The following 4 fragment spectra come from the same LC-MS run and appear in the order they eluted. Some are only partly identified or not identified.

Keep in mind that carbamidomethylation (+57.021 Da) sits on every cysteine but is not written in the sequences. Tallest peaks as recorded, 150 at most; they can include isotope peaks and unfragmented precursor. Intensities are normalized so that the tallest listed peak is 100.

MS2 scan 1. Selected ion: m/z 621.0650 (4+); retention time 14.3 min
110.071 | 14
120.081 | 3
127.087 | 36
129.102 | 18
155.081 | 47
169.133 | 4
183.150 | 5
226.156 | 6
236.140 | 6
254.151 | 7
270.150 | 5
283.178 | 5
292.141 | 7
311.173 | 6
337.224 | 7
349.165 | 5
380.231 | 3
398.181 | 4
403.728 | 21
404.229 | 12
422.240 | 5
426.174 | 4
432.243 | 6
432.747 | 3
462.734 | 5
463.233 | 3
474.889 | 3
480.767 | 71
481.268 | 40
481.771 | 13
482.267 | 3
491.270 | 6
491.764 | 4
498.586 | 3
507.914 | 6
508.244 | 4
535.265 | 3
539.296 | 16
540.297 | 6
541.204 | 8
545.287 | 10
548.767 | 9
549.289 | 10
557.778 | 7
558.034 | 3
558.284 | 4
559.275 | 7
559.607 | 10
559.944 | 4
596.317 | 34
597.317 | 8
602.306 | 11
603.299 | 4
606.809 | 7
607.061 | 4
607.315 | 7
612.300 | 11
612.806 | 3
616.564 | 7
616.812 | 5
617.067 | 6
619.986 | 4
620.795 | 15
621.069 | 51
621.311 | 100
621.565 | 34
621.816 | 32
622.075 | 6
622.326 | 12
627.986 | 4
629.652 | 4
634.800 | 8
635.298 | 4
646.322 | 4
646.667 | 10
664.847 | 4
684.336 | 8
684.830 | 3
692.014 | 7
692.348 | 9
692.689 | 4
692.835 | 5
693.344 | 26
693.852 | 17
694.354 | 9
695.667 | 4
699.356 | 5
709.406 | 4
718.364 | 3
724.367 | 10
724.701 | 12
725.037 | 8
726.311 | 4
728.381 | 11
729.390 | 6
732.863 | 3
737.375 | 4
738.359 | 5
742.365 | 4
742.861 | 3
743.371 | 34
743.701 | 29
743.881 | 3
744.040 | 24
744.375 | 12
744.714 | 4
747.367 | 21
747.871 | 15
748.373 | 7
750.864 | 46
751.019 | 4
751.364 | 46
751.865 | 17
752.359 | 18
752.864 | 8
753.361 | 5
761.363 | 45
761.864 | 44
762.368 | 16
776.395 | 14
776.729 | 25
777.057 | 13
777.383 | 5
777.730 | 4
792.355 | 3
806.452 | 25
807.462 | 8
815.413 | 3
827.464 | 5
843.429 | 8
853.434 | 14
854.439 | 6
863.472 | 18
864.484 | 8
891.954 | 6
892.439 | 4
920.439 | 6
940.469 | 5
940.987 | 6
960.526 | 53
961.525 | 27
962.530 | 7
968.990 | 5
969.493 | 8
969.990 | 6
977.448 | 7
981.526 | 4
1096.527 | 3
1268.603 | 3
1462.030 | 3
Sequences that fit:
- GPVGPHGPPGKDGSSGHPGPIGPP[Oxidation]GPR [65%]
Peaks accounted for:
110.071 → immonium H
127.087 → a2
155.081 → b2
226.156 → a3
236.140 → b3-H2O
254.151 → b3
270.150 → y5++
283.178 → a4
292.141 → int GPH
311.173 → b4
349.165 → int GPHG
380.231 → int PPGK
403.728 → y8++
404.229 → y8++ isotope
422.240 → int PGPIG
432.243 → y9++
432.747 → y9++ isotope
480.767 → y10++
481.268 → y10++ isotope
481.771 → y10++ 2nd isotope
491.270 → b11++
507.914 → b17+++
508.244 → b17+++ isotope
539.296 → y5
540.297 → y5 isotope
545.287 → b6
549.289 → y11++
557.778 → y24++++
558.034 → y24++++ isotope
558.284 → y24++++ 2nd isotope
559.275 → b19+++
559.607 → b19+++ isotope
559.944 → b19+++ 2nd isotope
596.317 → y6
597.317 → y6 isotope
602.306 → b7
606.809 → y26++++
607.061 → y26++++ isotope
607.315 → y26++++ 2nd isotope
612.300 → b14-NH3++
612.806 → b14-NH3++ isotope
616.564 → precursor-H2O++++
616.812 → precursor-NH3++++
617.067 → precursor-NH3++++ isotope
621.069 → precursor++++
646.322 → y21+++
664.847 → y14++
684.336 → y15-H2O++
684.830 → y15-NH3++
692.014 → y22+++
692.348 → y22+++ isotope
692.689 → y22+++ 2nd isotope
692.835 → b16++
693.344 → y15++
693.852 → y15++ isotope
694.354 → y15++ 2nd isotope
699.356 → b8
709.406 → y7
718.364 → b24+++
724.367 → y23+++
724.701 → y23+++ isotope
725.037 → y23+++ 2nd isotope
737.375 → b25+++
742.365 → y16-NH3++
742.861 → y16-NH3++ isotope
743.371 → y24+++
743.701 → y24+++ isotope
744.040 → y24+++ 2nd isotope
744.375 → y24+++ 3rd isotope
750.864 → y16++
751.364 → y16++ isotope
751.865 → y16++ 2nd isotope
761.363 → b17++
761.864 → b17++ isotope
762.368 → b17++ 2nd isotope
776.395 → y25+++
776.729 → y25+++ isotope
806.452 → y8
807.462 → y8 isotope
843.429 → y18++
853.434 → b10
854.439 → b10 isotope
863.472 → y9
891.954 → y19++
940.469 → y20++
960.526 → y10
961.525 → y10 isotope
962.530 → y10 2nd isotope
968.990 → y21++
969.493 → y21++ isotope
969.990 → y21++ 2nd isotope
981.526 → b11
1096.527 → b25-H2O++

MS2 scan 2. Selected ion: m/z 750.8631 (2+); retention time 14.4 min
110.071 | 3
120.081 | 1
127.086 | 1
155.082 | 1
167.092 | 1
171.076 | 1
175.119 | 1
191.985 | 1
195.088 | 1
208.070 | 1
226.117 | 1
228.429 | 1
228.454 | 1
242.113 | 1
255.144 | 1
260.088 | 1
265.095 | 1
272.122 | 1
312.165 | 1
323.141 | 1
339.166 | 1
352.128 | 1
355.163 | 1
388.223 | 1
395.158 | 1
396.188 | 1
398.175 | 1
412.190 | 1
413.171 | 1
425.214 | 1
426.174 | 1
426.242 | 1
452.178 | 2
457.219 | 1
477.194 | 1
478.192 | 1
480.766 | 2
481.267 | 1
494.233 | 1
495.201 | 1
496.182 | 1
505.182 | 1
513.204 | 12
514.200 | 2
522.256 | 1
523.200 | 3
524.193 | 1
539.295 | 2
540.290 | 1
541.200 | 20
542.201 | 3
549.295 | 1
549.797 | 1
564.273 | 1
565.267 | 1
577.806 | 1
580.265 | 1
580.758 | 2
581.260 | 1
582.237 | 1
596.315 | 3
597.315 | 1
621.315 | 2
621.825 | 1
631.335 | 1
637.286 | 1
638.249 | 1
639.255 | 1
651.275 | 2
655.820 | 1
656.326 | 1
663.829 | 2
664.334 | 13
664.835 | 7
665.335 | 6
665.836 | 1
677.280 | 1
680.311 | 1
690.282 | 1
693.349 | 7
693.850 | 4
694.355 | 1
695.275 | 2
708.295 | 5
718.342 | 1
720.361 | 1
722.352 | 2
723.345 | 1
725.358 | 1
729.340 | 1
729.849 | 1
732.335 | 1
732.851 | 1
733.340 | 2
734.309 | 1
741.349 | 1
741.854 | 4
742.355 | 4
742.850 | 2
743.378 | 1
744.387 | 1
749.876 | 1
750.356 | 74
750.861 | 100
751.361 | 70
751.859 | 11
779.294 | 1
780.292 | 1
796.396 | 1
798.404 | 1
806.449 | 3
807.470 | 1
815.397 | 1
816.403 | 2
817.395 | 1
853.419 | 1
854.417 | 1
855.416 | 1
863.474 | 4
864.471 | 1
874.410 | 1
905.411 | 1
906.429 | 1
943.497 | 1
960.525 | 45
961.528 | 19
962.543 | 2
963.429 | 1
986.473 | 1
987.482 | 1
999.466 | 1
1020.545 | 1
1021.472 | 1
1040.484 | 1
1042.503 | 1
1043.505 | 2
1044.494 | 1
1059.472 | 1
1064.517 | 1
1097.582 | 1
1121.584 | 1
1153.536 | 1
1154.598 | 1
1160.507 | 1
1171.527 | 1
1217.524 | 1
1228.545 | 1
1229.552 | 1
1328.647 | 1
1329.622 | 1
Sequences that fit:
- DGSSGHPGPIGPP[Oxidation]GPR [70%]
Peaks accounted for:
110.071 → immonium H
127.086 → int PG-CO
155.082 → int PG
167.092 → int GH-CO
171.076 → int P[Oxidation]G
175.119 → y1
195.088 → int GH
255.144 → y2-NH3
260.088 → b3
312.165 → y3-NH3
425.214 → y4-NH3
480.766 → y10++
481.267 → y10++ isotope
513.204 → a6
539.295 → y5
541.200 → b6
542.201 → b6 isotope
549.295 → y11++
549.797 → y11++ isotope
577.806 → y12++
596.315 → y6
597.315 → y6 isotope
621.315 → y13++
638.249 → b7
639.255 → b7 isotope
693.349 → y15++
693.850 → y15++ isotope
694.355 → y15++ 2nd isotope
695.275 → b8
741.854 → precursor-H2O++
742.355 → precursor-H2O++ isotope
742.850 → precursor-H2O++ 2nd isotope
750.861 → precursor++
751.361 → precursor++ isotope
751.859 → precursor++ 2nd isotope
806.449 → y8
863.474 → y9
864.471 → y9 isotope
905.411 → b10
943.497 → y10-NH3
960.525 → y10
961.528 → y10 isotope
1097.582 → y11
1154.598 → y12
1229.552 → b14

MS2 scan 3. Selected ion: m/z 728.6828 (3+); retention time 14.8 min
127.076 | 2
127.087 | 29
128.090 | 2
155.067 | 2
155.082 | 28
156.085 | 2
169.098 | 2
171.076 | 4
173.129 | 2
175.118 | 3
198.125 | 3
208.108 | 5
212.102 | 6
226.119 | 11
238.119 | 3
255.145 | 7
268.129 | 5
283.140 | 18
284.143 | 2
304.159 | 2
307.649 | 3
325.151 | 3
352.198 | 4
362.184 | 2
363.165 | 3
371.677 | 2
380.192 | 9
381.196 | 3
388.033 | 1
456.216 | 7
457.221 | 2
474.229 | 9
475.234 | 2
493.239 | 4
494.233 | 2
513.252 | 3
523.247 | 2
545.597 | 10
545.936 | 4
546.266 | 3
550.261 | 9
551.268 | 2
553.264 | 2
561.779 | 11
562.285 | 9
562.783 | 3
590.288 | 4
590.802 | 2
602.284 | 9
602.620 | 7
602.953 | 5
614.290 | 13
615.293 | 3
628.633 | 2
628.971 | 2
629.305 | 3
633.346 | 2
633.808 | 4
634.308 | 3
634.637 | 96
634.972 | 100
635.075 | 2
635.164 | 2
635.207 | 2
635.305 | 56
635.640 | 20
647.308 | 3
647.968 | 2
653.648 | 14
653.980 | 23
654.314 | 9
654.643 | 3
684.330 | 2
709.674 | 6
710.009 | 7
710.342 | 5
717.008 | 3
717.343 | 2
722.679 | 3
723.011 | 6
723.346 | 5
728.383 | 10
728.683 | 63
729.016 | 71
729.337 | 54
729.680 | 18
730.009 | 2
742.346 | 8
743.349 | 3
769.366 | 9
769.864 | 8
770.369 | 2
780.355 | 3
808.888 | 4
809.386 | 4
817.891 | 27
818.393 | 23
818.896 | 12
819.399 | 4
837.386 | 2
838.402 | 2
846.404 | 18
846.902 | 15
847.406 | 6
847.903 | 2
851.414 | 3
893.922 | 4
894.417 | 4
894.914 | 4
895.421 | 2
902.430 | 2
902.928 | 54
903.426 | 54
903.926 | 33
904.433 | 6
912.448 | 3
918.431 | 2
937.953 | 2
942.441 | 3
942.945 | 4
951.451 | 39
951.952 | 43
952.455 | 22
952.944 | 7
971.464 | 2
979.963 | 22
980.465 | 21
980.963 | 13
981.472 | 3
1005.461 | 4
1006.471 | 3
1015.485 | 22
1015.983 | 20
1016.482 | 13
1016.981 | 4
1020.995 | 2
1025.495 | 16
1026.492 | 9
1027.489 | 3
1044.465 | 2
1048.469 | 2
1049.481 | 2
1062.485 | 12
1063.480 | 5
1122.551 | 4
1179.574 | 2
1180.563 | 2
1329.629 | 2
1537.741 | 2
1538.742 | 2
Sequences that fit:
- GPAGPP[Oxidation]GPPGTSGPPGLQGMPGER [40%]
Peaks accounted for:
127.087 → a2
128.090 → a2 isotope
155.082 → b2
156.085 → b2 isotope
169.098 → int PA
171.076 → int P[Oxidation]G
175.118 → y1
198.125 → a3
208.108 → b3-H2O
226.119 → b3
255.145 → a4
268.129 → int GPP[Oxidation]
283.140 → b4
284.143 → b4 isotope
304.159 → y2
325.151 → int GPP[Oxidation]G
352.198 → a5
362.184 → b5-H2O
380.192 → b5
381.196 → b5 isotope
493.239 → b6
523.247 → int P[Oxidation]GPPGT
550.261 → b7
551.268 → b7 isotope
629.305 → b8-H2O
647.308 → b8
653.648 → y21+++
653.980 → y21+++ isotope
654.314 → y21+++ 2nd isotope
654.643 → y21+++ 3rd isotope
709.674 → y23+++
710.009 → y23+++ isotope
710.342 → y23+++ 2nd isotope
722.679 → precursor-H2O+++
723.011 → precursor-NH3+++
723.346 → precursor-NH3+++ isotope
728.683 → precursor+++
729.016 → precursor+++ isotope
769.366 → y16++
769.864 → y16++ isotope
770.369 → y16++ 2nd isotope
808.888 → y17-H2O++
809.386 → y17-NH3++
817.891 → y17++
818.393 → y17++ isotope
818.896 → y17++ 2nd isotope
819.399 → y17++ 3rd isotope
837.386 → y18-H2O++
846.404 → y18++
846.902 → y18++ isotope
847.406 → y18++ 2nd isotope
847.903 → y18++ 3rd isotope
893.922 → y19-H2O++
894.417 → y19-H2O++ isotope
894.914 → y19-H2O++ 2nd isotope
895.421 → y19-H2O++ 3rd isotope
902.430 → b11
902.928 → y19++
903.426 → y19++ isotope
903.926 → y19++ 2nd isotope
904.433 → y19++ 3rd isotope
942.441 → y20-H2O++
942.945 → y20-H2O++ isotope
951.451 → y20++
951.952 → y20++ isotope
952.455 → y20++ 2nd isotope
971.464 → b12-H2O
979.963 → y21++
980.465 → y21++ isotope
980.963 → y21++ 2nd isotope
981.472 → y21++ 3rd isotope
1015.485 → y22++
1015.983 → y22++ isotope
1016.482 → y22++ 2nd isotope
1016.981 → y22++ 3rd isotope
1537.741 → y16
1538.742 → y16 isotope

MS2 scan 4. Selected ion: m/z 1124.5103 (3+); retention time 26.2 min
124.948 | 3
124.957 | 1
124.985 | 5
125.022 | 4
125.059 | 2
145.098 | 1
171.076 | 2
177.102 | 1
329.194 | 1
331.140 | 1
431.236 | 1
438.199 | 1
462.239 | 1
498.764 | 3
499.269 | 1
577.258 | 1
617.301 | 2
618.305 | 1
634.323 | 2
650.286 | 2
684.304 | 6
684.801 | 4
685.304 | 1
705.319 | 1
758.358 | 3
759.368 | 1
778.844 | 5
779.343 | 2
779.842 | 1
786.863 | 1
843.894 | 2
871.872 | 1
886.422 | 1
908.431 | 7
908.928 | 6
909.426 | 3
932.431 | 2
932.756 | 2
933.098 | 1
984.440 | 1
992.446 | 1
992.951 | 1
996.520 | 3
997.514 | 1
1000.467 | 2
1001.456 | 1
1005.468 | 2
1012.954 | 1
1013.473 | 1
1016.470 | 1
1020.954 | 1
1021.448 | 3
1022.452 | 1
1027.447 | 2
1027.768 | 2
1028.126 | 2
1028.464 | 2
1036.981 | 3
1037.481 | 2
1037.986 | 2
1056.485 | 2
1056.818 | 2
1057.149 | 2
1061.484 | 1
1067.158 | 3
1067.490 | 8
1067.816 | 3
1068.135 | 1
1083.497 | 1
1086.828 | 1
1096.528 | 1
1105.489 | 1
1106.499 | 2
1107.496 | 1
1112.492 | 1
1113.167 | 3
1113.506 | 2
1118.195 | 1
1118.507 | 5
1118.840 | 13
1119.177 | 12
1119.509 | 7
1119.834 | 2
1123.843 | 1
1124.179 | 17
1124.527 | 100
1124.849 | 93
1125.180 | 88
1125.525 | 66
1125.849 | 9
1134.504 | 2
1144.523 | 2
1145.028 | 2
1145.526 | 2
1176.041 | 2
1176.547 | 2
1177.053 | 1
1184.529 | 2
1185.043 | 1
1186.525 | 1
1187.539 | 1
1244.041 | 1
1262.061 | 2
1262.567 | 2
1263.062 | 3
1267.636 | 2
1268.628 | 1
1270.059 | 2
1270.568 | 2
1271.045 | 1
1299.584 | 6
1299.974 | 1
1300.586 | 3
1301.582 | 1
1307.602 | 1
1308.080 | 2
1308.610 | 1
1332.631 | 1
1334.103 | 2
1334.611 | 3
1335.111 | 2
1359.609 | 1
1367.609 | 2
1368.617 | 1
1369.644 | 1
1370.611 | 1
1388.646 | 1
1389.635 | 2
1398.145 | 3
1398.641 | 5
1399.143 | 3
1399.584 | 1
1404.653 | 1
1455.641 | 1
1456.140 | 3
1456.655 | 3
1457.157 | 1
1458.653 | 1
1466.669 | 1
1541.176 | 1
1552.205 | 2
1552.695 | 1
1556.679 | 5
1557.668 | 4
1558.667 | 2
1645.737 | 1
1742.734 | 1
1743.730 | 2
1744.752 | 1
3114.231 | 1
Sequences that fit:
- GFSGLDGAKGDTGPAGP[Oxidation]KGEP[Oxidation]GSP[Oxidation]GENGAP[Oxidation]GQMGPR [60%]
- GFSGLDGAKGDTGPAGP[Oxidation]KGEP[Oxidation]GSP[Oxidation]GENGAPGQM[Oxidation]GPR [10%]
Too few site-determining ions to place the modification firmly.
Peaks accounted for (best match):
171.076 → int GP[Oxidation]
177.102 → a2
329.194 → y3
331.140 → b4-H2O
462.239 → b5
577.258 → b6
650.286 → y13++
705.319 → b8
758.358 → y7
759.368 → y7 isotope
778.844 → y16++
779.343 → y16++ isotope
779.842 → y16++ 2nd isotope
843.894 → b19++
871.872 → y18++
886.422 → y9
908.431 → b20++
908.928 → b20++ isotope
909.426 → b20++ 2nd isotope
984.440 → b22-H2O++
992.446 → y20++
992.951 → y20++ isotope
1000.467 → y10
1005.468 → b11
1020.954 → y21++
1036.981 → b23++
1037.481 → b23++ isotope
1037.986 → b23++ 2nd isotope
1056.485 → y22++
1106.499 → b12
1107.496 → b12 isotope
1112.492 → y11-NH3
1118.507 → precursor-H2O+++
1118.840 → precursor-NH3+++
1119.177 → precursor-NH3+++ isotope
1119.509 → precursor-NH3+++ 2nd isotope
1119.834 → precursor-NH3+++ 3rd isotope
1186.525 → y12
1187.539 → y12 isotope
1270.059 → y27++
1270.568 → y27++ isotope
1299.584 → y13
1300.586 → y13 isotope
1301.582 → y13 2nd isotope
1307.602 → b29++
1334.103 → y28++
1334.611 → y28++ isotope
1335.111 → y28++ 2nd isotope
1369.644 → y29++
1388.646 → b16
1389.635 → y30-NH3++
1398.145 → y30++
1398.641 → y30++ isotope
1399.143 → y30++ 2nd isotope
1455.641 → y31++
1456.140 → y31++ isotope
1556.679 → y16
1742.734 → y18
1743.730 → y18 isotope

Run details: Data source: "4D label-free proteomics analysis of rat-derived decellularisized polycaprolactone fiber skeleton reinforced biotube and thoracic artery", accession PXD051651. Taxon: Rattus norvegicus. The study profiles the proteins in two decellularized rat-derived scaffolds to judge their capacity to induce vascular regeneration as vascular grafts. It compares a decellularized polycaprolactone fiber skeleton reinforced biotube with decellularized thoracic artery using label-free proteomics. Conditions of this sample: material: decellularized polycaprolactone fiber reinforced biotube. Digestion of the proteins employed trypsin. Instrument: Orbitrap Fusion; fragmentation: HCD.